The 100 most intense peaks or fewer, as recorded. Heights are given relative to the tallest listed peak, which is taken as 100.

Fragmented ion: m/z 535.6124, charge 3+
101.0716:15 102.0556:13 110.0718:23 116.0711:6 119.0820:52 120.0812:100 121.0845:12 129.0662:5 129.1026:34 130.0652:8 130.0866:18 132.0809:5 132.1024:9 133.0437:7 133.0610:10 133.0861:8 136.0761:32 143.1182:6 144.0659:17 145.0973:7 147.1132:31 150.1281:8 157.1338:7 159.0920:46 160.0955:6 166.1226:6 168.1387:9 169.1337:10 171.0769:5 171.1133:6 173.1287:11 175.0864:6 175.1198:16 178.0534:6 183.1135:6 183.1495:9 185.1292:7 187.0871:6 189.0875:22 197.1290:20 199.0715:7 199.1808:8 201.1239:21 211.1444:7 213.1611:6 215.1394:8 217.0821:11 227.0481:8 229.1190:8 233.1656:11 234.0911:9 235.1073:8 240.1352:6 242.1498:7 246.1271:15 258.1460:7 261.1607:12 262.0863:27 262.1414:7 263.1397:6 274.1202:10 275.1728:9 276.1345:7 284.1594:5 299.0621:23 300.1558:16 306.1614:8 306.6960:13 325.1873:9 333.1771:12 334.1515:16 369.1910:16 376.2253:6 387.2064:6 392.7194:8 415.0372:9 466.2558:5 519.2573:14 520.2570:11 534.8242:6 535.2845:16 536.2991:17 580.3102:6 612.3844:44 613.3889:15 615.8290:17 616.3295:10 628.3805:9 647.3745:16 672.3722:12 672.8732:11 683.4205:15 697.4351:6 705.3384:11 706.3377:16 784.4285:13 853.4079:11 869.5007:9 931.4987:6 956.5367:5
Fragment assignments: 147.11 is y1 +K, 275.17 is y2 +Q, 376.23 is y3 +T, 647.37 is y6 +SIA, 784.43 is y7 +H, 392.72 is y7²⁺, 931.50 is y8 +F, 466.26 is y8²⁺, 580.31 is y10²⁺ +DL, 615.83 is y11²⁺ +A, 672.37 is y12²⁺ +L, 262.09 is b2 +TC[Carbamidomethyl], 129.10 is y1-H2O, 130.09 is y1-NH3, 258.15 is y2-NH3, 234.09 is a2, 300.16 is internal LAD, 101.07 is immonium Q, 110.07 is immonium H, 120.08 is immonium F, 133.04 is immonium C(cam), 121.08 is immonium F+i, 616.33 is y11²⁺+i, 672.87 is y12²⁺+i
Possible identities:
1. TC[Carbamidomethyl]LADLFHSIATQK (99%)
Formula: C70H113N19O22S
Error: +7.8 ppm
Intensity explained: 32%
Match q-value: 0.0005
Cleavage: one end was not made by the enzyme
Residues whose order the peaks leave open: T1-C2, D5-L6, S9-A11

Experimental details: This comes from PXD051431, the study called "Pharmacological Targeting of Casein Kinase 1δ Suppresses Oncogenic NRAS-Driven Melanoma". The biological source of the sample is Homo sapiens. Digestion protease: trypsin. Instrument and fragmentation method: Q Exactive, HCD.